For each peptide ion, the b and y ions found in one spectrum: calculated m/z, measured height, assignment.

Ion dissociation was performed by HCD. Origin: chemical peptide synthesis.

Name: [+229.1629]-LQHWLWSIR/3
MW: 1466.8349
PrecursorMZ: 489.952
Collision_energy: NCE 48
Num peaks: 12
175.1190 32 y1+
288.2030 5 y2+
304.6895 4 b3++
343.2543 89 b1+
375.2350 15 y3+
397.7292 2 b4++
471.3128 100 b2+
499.2720 2 y7++
561.3143 19 y4+
608.3718 20 b3+
674.3984 16 y5+
860.4777 5 y6+

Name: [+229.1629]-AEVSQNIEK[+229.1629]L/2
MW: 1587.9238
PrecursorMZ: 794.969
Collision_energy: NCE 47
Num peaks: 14
301.2073 47 b1+
430.2499 100 b2+
487.2976 5 y6++
489.3598 18 y2+
529.3184 27 b3+
616.3503 21 b4+
618.4024 12 y3+
731.4865 4 y4+
744.4089 14 b5+
845.5294 3 y5+
858.4518 19 b6+
971.5359 2 b7+
1060.6200 2 y7+
1100.5785 2 b8+

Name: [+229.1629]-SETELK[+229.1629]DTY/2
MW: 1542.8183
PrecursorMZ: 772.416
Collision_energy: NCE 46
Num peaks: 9
317.2022 38 b1+
446.2448 61 b2+
547.2925 46 b3+
631.3557 5 b7++
676.3351 100 b4+
755.4137 12 y4+
789.4192 19 b5+
868.4977 7 y5+
1098.5880 3 y7+

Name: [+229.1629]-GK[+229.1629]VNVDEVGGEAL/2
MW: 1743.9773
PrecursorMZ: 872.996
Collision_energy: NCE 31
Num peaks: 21
132.1019 4 y1+
203.1390 8 y2+
332.1816 1 y3+
446.2245 2 y5+
536.3318 80 b6++
545.2930 2 y6+
600.8531 72 b7++
644.4496 3 b2+
650.3873 58 b8++
678.8980 31 b9++
707.4088 33 b10++
743.5180 3 b3+
771.9301 100 b11++
807.4486 49 b12++
857.5609 3 b4+
956.6293 3 b5+
1071.6562 5 b6+
1200.6989 6 b7+
1299.7672 4 b8+
1356.7887 1 b9+
1413.8102 1 b10+

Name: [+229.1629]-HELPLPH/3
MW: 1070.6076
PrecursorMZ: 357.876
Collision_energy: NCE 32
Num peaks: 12
156.0768 49 y1+
184.1182 13 b1++
232.1368 13 y4++
248.6395 22 b2++
253.1295 100 y2+
305.1815 8 b3++
353.7079 3 b4++
366.2136 7 y3+
367.2291 85 b1+
463.2664 8 y4+
496.2717 73 b2+
609.3558 14 b3+

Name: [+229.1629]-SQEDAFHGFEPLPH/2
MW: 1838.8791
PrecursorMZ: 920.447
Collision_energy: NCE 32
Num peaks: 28
156.0768 28 y1+
253.1295 100 y2+
317.2022 3 b1+
366.2136 2 y3+
445.2608 4 b2+
463.2664 20 y4+
522.7510 15 b7++
551.2618 31 b8++
574.3034 9 b3+
592.3090 2 y5+
624.7960 19 b9++
689.3303 94 b4+
737.8436 37 b11++
739.3774 1 y6+
760.3675 14 b5+
794.3857 25 b12++
796.3988 6 y7+
842.9120 2 b13++
907.4359 29 b6+
933.4577 3 y8+
1044.4948 17 b7+
1101.5162 8 b8+
1151.5632 3 y10+
1248.5847 10 b9+
1266.5902 1 y11+
1377.6273 20 b10+
1474.6801 2 b11+
1587.7640 9 b12+

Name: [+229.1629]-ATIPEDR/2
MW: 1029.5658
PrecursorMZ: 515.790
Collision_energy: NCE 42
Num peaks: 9
175.1190 100 y1+
290.1459 39 y2+
301.2073 8 b1+
402.2550 39 b2+
515.3391 41 b3+
629.3253 5 y5+
730.3730 5 y6+
741.4344 6 b5+
856.4614 8 b6+

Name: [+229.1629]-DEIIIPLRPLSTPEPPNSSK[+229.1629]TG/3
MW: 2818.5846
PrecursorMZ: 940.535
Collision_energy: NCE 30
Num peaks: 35
345.1971 29 b1+
460.2560 4 y7++
474.2397 35 b2+
508.7823 52 y8++
534.3448 7 y3+
587.3238 28 b3+
590.3686 27 b8++
621.3769 5 y4+
621.8300 6 y10++
700.4079 33 b4+
708.4089 5 y5+
738.9530 5 b11++
789.4769 14 b12++
813.4919 50 b5+
820.9383 4 y14++
822.4518 3 y6+
898.9888 3 y15++
902.5245 100 b14++
910.5447 2 b6+
919.5046 13 y7+
951.0509 5 b15++
1004.0573 40 y17++
1016.5574 65 y8+
1023.6288 3 b7+
1056.5988 2 b17++
1060.5992 14 y18++
1117.1414 20 y19++
1173.6833 14 y20++
1238.2046 11 y21++
1242.6527 16 y10+
1343.7004 3 y11+
1430.7324 2 y12+
1577.9464 3 b12+
1640.8693 3 y14+
1804.0417 7 b14+

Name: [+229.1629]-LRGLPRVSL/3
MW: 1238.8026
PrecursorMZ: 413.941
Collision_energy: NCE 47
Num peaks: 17
132.1019 68 y1+
219.1339 38 y2+
250.1813 68 b2++
278.6920 88 b3++
335.2341 100 b4++
343.2543 94 b1+
371.2345 17 y7++
383.7605 26 b5++
449.2851 11 y8++
474.3035 15 y4+
499.3554 8 b2+
511.3452 53 b7++
556.3768 9 b3+
571.3562 86 y5+
669.4609 15 b4+
741.4617 23 y7+
766.5137 14 b5+

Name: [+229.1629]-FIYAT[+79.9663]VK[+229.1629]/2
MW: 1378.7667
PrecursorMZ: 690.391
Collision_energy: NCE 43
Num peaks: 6
376.2757 51 y1+
377.2386 100 b1+
475.3441 22 y2+
490.3227 49 b2+
653.3860 26 b3+
724.4232 13 b4+

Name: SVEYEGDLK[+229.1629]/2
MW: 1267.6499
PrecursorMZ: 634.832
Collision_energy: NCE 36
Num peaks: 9
187.1077 70 b2+
316.1503 45 b3+
376.2757 71 y1+
489.3598 84 y2+
604.3867 18 y3+
661.4082 100 y4+
790.4508 56 y5+
953.5141 38 y6+
1082.5568 13 y7+

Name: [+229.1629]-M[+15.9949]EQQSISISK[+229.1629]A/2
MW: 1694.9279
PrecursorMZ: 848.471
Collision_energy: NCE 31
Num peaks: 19
377.2056 22 b1+
447.3128 23 y2+
506.2482 22 b2+
534.3448 60 y3+
634.3068 14 b3+
647.4290 29 y4+
734.4610 100 y5+
762.3654 15 b4+
803.9474 55 b10++
847.5450 33 y6+
849.3974 20 b5+
934.5771 69 y7+
962.4814 18 b6+
1049.5134 17 b7+
1062.6356 44 y8+
1162.5975 13 b8+
1190.6942 33 y9+
1249.6295 9 b9+
1319.7368 45 y10+

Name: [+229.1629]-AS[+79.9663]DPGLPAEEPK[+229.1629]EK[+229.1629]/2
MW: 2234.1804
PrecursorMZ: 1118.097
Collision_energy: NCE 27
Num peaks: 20
301.2073 4 b1+
376.2757 8 y1+
468.2057 9 b2+
505.3183 2 y2+
583.2326 100 b3+
693.4056 4 y8++
737.3068 1 b5+
826.9848 26 y11++
850.3909 28 b6+
884.4983 3 y12++
930.4633 2 b13++
959.6290 20 y4+
1018.4808 3 b8+
1088.6716 7 y5+
1147.5234 4 b9+
1217.7142 3 y6+
1276.5660 4 b10+
1385.8041 18 y8+
1652.9624 19 y11+
1767.9893 1 y12+

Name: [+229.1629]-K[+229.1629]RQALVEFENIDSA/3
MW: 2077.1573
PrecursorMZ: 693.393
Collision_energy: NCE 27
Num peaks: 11
177.0870 26 y2+
292.1139 7 y3+
405.1980 1 y4+
528.3581 3 b5++
577.8923 7 b6++
642.4136 18 b7++
715.9478 11 b8++
780.4691 38 b9++
837.4906 100 b10++
894.0327 23 b11++
951.5461 37 b12++